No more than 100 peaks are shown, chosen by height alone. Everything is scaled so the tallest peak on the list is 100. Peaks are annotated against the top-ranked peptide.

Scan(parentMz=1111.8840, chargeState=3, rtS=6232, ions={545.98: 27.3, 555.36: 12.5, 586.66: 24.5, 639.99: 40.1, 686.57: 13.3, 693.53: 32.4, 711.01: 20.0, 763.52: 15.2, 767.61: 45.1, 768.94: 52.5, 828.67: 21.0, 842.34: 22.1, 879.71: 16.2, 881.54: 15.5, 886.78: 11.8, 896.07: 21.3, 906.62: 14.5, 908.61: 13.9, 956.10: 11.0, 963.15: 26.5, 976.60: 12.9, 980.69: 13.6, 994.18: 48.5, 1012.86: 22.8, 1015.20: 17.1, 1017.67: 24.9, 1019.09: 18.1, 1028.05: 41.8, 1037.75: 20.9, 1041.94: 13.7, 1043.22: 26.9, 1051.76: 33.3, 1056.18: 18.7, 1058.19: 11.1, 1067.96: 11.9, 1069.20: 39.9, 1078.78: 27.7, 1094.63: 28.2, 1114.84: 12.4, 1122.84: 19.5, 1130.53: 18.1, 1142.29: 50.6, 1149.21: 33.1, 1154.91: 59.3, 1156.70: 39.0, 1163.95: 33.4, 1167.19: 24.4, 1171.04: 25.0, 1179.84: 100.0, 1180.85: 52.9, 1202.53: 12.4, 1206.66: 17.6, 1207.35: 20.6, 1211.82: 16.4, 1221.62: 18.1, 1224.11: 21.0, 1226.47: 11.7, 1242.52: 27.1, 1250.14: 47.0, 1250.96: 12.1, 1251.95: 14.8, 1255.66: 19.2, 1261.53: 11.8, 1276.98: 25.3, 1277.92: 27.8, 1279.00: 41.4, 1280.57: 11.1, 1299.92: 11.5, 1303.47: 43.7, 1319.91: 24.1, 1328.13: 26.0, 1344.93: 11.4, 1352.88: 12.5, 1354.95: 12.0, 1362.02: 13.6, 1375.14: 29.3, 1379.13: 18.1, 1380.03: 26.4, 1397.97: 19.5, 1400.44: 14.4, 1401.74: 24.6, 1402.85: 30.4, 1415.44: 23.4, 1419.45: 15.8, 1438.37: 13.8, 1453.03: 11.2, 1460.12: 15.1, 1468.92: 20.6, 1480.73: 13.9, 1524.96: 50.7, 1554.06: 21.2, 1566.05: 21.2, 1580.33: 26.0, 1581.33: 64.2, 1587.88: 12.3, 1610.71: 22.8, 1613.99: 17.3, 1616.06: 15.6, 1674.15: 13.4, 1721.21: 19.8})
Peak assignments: 639.99: y12²⁺, 767.61: y6, 842.34: y16²⁺, 1043.22: y20²⁺, 1051.76: y9, 1069.20: b23-H2O²⁺, 1122.84: y10, 1142.29: b25²⁺, 1171.04: b26²⁺, 1179.84: y11, 1180.85: y11 M+1, 1279.00: y12, 1328.13: b29²⁺, 1460.12: b31²⁺
Peptide call: TGAAAAVATDHLAVEDASSM(+15.99)GIVGAGVQSYTQLR (strong)
Modified residues: oxidation on M20
Elemental formula: C140H229N41O51S
Explained intensity: 22%
Backbone bonds with an ion: 10 of 33
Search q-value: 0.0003
Source protein: Alanine dehydrogenase (ala, A0A6C0UNH3)
Measured neutral mass: 3332.630 Da

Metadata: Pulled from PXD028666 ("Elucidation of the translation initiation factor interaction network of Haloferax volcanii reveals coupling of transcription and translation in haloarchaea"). Species: Haloferax volcanii. The study maps the protein-protein interaction network of archaeal translation initiation factors and RNA polymerase subunits in Haloferax volcanii. N-terminally His6-tagged baits were overproduced in deletion or wild-type strains, affinity isolated under high salt, and co-isolated proteins identified by LC-MS/MS, with DHFR-overproducing and empty-vector strains as negative controls, in three biological replicates. Experimental condition: material: cytoplasmic extract, nickel affinity eluate; extract: His6-tag co-affinity isolation, tryptic digest. Peptides were generated by digestion with trypsin. Fragmentation by CID; spectra measured on LTQ Orbitrap Velos. The fragment scans are low resolution (about ±0.5 m/z).